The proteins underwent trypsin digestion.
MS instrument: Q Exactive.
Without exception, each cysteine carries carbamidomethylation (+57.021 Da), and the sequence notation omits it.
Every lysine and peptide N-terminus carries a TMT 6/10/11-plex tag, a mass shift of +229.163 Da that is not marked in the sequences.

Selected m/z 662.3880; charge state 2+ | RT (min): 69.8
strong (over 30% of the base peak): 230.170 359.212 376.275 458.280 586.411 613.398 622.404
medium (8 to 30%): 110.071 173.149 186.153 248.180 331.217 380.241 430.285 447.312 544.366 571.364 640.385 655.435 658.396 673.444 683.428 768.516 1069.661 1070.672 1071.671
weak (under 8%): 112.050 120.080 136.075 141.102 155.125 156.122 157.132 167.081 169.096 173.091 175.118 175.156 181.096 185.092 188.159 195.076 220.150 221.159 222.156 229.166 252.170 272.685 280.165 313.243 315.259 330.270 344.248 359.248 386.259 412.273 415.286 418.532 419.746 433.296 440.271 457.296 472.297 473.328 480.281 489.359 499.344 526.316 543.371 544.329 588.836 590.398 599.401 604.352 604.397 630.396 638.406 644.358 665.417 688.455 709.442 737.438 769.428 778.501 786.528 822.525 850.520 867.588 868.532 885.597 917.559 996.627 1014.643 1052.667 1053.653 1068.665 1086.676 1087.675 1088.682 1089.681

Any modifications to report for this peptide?
Yes, it bears phosphorylation on S4.

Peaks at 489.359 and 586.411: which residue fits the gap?
Delta = 97.052; match: proline (P) (residue mass 97.053).

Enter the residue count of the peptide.
Its length is 7 residues.

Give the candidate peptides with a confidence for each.
EVLS[Phospho]PLK (confident, 99%)

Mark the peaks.
230.170 whole tag, 359.212 b1, 613.398 precursor-H3PO4++, 376.275 y1, 586.411 y3, 458.280 b2, 640.385 b4-H3PO4, 331.217 a1, 430.285 a2, 571.364 b3, 768.516 y5-H3PO4, 655.435 y4-H3PO4, 489.359 y2, 867.588 y6-H3PO4, 737.438 b5-H3PO4, 543.371 a3, 850.520 b6-H3PO4, 359.248 y1-NH3, 440.271 b2-H2O

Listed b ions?
b1, b2 and b3.

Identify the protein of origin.
Protein POF1B (POF1B, Q8WVV4), residues 73 to 79.

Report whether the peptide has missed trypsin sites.
No missed cleavages.